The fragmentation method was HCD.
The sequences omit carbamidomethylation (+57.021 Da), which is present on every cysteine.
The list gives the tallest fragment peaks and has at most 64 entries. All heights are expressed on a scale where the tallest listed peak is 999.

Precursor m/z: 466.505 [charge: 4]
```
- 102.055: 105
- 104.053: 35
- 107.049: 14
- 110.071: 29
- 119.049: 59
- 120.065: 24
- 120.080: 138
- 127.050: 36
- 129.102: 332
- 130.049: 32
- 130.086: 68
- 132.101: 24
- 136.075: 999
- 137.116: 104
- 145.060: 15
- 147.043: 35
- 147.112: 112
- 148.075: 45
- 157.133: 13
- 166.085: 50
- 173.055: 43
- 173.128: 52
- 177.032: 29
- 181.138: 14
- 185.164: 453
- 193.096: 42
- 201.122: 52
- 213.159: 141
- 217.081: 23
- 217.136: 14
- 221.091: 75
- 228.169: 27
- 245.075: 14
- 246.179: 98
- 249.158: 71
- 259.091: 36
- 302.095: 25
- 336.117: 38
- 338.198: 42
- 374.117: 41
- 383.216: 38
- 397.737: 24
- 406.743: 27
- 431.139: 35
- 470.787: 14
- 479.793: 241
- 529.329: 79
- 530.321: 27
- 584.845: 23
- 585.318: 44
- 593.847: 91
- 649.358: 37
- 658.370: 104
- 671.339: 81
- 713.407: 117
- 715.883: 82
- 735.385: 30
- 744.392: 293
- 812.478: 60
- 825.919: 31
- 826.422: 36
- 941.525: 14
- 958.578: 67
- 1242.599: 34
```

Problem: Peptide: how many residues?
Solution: A total of 16 residues.

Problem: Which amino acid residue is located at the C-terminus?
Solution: K (lysine).

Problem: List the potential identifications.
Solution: VLYGDEEVPRSPFKVK [very strong]

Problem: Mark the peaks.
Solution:
147.112  y1+
246.179  y2+
958.578  y8+
479.793  y8++
529.329  y9++
593.847  y10++
658.370  y11++
715.883  y12++
744.392  y13++
825.919  y14++
213.159  b2+
129.102  y1-H2O+
130.086  y1-NH3+
228.169  y2-H2O+
470.787  y8-H2O++
584.845  y10-H2O++
649.358  y11-H2O++
735.385  y13-H2O++
185.164  a2+
145.060  int. GD-CO
173.055  int. GD
193.096  int. YG-CO
217.081  int. DE-CO
221.091  int. YG
245.075  int. DE
259.091  int. EE
302.095  int. GDE
336.117  int. YGD
374.117  int. DEE
431.139  int. GDEE
713.407  int. PRSPFK
102.055  imm E
120.080  imm F
136.075  imm Y
826.422  y14++ 13C